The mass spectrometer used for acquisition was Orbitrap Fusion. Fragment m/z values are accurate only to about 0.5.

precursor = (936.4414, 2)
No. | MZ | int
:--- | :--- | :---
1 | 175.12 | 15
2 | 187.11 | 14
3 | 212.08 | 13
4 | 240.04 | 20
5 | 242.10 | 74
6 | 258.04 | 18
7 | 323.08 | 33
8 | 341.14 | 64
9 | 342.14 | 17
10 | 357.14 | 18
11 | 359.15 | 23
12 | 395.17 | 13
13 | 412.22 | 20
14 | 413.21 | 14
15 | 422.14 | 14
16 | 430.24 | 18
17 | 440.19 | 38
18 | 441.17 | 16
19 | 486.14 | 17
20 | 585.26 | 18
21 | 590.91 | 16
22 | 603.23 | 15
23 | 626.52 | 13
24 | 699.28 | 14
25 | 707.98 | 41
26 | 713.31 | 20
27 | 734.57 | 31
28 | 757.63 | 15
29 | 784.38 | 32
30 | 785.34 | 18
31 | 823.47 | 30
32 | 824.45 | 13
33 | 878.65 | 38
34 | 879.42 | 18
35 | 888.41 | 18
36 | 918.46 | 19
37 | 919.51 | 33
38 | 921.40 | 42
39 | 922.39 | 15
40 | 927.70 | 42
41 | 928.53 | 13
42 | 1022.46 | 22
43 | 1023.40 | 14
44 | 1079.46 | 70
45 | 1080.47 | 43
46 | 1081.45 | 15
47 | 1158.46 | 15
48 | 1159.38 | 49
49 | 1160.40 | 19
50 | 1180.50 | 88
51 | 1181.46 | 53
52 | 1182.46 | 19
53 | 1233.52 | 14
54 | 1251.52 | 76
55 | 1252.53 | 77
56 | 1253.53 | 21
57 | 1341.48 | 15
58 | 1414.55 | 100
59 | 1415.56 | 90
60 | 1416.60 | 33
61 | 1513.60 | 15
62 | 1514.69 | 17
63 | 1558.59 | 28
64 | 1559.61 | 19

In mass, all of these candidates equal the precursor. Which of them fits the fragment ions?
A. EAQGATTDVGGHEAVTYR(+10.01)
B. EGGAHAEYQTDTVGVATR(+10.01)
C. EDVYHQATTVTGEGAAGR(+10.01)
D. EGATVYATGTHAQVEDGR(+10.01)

Best fit: D
How many b and y ions match? 3 for A, 5 for B, 4 for C and 21 for D.

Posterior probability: 0.99
Peaks accounted for: 242.10 (y2+); 357.14 (y3+); 486.14 (y4+); 585.26 (y5+); 713.31 (y6+); 784.38 (y7+); 921.40 (y8+); 1022.46 (y9+); 1079.46 (y10+); 1180.50 (y11+); 590.91 (y11++); 1251.52 (y12+); 626.52 (y12++); 1414.55 (y13+); 707.98 (y13++); 1513.60 (y14+); 187.11 (b2+); 258.04 (b3+); 359.15 (b4+); 1159.38 (b12+); 1233.52 (y12-H2O+); 240.04 (b3-H2O+); 341.14 (b4-H2O+); 440.19 (b5-H2O+); 603.23 (b6-H2O+); 430.24 (a5+); 927.70 (p-H2O++); 785.34 (y7+ 13C); 922.39 (y8+ 13C); 1023.40 (y9+ 13C); 1080.47 (y10+ 13C); 1160.40 (b12+ 13C); 1181.46 (y11+ 13C); 1415.56 (y13+ 13C); 1514.69 (y14+ 13C)